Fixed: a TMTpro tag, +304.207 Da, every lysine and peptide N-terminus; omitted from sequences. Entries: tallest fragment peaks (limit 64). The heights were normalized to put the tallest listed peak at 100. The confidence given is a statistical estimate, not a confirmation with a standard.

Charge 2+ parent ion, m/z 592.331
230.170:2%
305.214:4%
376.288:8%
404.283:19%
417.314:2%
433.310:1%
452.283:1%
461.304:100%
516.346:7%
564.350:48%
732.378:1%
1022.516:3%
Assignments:
y7 732.378
b1 +F 452.283
cleaved tag 305.214
Proposed sequence: FPFAANGR (60%); else something unlisted (40%)

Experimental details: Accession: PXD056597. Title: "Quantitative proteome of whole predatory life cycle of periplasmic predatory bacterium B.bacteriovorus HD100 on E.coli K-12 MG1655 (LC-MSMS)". Sampled organism(s): Bdellovibrio bacteriovorus HD100. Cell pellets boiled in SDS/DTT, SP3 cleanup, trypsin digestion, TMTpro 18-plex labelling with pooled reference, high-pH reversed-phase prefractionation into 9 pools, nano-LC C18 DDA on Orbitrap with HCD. Cleaved with trypsin. The measurements were made on Orbitrap Fusion Lumos.